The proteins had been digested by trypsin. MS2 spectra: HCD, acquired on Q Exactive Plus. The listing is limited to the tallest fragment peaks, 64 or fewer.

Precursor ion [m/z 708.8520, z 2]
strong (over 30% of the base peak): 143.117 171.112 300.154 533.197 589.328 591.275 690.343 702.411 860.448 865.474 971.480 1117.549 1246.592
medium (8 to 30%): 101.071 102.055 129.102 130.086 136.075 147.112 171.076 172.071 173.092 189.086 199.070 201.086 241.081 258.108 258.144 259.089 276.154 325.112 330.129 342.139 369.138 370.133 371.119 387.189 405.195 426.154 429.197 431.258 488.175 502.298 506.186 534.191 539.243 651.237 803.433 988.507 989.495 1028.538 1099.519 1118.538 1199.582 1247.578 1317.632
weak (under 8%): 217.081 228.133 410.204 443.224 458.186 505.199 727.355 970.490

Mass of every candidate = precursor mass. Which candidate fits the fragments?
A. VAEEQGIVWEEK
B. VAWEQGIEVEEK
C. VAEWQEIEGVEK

Candidate A: VAEEQGIVWEEK. Matching the b and y ions to the spectrum gives 15 for A, 6 for B and 7 for C.

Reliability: 99%
Peaks accounted for: [(101.071, "Imm-Q"), (102.055, "Imm-E"), (129.102, "y1-H2O"), (130.086, "y1-NH3"), (143.117, "a2"), (147.112, "y1"), (171.112, "b2"), (173.092, "int(AE-CO)"), (201.086, "int(AE)"), (258.108, "int(EQ)"), (258.144, "y2-H2O"), (276.154, "y2"), (300.154, "b3"), (330.129, "int(AEE)"), (387.189, "y3-H2O"), (405.195, "y3"), (429.197, "b4"), (458.186, "int(AEEQ)"), (539.243, "b5-H2O"), (591.275, "y4"), (690.343, "y5"), (727.355, "b7"), (803.433, "y6"), (860.448, "y7"), (970.490, "y8-H2O"), (971.480, "y8-NH3"), (988.507, "y8"), (1117.549, "y9"), (1246.592, "y10"), (1317.632, "y11")]